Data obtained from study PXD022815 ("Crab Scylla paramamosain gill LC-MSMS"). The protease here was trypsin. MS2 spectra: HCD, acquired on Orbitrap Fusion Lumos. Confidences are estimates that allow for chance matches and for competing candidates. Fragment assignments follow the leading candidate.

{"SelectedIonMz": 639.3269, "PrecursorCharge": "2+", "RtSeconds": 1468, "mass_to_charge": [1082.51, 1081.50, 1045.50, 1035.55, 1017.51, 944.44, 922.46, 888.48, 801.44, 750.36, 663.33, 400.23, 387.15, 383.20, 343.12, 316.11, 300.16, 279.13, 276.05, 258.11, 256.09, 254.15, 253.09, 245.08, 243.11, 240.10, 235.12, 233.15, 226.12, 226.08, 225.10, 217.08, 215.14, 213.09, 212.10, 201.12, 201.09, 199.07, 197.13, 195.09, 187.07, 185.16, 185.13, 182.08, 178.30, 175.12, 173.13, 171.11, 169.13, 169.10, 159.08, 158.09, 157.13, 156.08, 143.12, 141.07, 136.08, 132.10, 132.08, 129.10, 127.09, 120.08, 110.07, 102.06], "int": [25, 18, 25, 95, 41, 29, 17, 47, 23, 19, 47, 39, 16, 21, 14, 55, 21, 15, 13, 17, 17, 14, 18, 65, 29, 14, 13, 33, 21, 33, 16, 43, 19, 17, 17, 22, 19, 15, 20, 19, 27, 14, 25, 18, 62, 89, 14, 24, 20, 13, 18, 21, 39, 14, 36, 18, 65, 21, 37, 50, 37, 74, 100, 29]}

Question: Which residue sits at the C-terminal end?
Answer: Leucine or isoleucine (L/I)

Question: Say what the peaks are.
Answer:
y1 +L	132.10
y2 +T	233.15
y7	801.44
y8 +S	888.48
y9 +F	1035.55
b2 +NQ	243.11
b9	1045.50
y2-H2O	215.14
b2-H2O	225.10
b2-NH3	226.08
a9	1017.51
E immonium	102.06
F immonium	120.08

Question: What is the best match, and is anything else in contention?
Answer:
- NQFSRPVSETL, 99%

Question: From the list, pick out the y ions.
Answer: y1, y2, y7, y8 and y9.

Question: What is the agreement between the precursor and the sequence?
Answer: The calculated m/z comes out at 639.3279, for an error of -1.5 ppm.